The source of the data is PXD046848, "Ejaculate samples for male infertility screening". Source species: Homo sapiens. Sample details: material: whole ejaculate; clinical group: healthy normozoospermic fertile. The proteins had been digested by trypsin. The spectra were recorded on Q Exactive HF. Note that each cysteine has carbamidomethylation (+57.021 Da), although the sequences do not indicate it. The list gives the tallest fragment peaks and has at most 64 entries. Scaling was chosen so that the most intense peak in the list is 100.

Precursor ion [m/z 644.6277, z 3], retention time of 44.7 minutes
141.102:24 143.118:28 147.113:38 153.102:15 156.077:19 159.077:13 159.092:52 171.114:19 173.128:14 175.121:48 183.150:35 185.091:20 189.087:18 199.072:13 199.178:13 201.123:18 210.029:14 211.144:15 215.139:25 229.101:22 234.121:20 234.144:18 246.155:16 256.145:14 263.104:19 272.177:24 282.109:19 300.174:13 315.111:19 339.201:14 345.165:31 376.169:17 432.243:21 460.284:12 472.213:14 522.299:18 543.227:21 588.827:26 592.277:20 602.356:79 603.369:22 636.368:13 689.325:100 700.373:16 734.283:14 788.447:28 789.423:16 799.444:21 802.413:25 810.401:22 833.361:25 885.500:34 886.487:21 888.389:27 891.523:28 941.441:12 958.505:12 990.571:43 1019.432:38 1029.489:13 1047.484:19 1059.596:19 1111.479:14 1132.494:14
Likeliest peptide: DTTTPIQSM(+15.99)MCQYLAR
P(correct): 85%
Theoretical neutral mass: 1930.8587 Da; Precursor mass error: +1.3 ppm; Explained intensity: 10%; Bond coverage: 5 of 15; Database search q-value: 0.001; Protein: Glycodelin (PAEP, P09466); Residues: 127-142; Order not fixed by the main ion series: D1-M9, C11-Q12, Y13-L14
Ions assigned:
mz,ion
175.121,y1
810.401,y6
189.087,a2
522.299,y4
246.155,y2
199.072,b2-H2O
941.441,y7